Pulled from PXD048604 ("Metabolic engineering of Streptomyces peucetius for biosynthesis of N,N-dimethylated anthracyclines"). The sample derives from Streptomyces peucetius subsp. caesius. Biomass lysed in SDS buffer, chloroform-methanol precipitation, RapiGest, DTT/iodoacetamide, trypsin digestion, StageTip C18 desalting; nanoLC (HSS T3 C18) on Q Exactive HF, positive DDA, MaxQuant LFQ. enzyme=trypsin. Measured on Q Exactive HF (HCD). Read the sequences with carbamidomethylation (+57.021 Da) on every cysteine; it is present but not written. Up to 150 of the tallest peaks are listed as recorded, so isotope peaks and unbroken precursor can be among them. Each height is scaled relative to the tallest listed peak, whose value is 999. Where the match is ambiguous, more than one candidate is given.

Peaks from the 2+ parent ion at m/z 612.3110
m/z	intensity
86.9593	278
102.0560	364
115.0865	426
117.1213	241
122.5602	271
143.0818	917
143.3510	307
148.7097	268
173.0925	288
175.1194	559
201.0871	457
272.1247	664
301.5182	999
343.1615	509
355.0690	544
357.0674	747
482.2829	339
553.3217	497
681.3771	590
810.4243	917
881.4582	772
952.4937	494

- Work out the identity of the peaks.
  - 175.1194: y1 +R
- 482.2829: y4 +AVH
- 553.3217: y5 +A
- 681.3771: y6 +Q
- 810.4243: y7 +E
- 881.4582: y8 +A
- 952.4937: y9 +A
- 143.0818: b2 +AA
- 272.1247: b3 +E
- 343.1615: b4 +A
- 115.0865: a2
- 173.0925: internal AE-CO
- 201.0871: internal AE
- 102.0560: imm(E)

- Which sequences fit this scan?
  AAEAAEQAAVHR
Probability correct: 99%

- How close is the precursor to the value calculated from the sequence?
  Using the theoretical m/z of 612.3100, one obtains an error of +1.6 ppm.

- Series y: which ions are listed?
  y1, y4, y5, y6, y7, y8 and y9.

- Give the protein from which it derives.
  SPFH domain-containing protein (OGH68_19890, A0ABY6I940), residues 405 to 416.

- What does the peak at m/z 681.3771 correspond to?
  m/z 681.3771 is labelled y6, which refers to the last 6 residues (QAAVHR), charge 1+.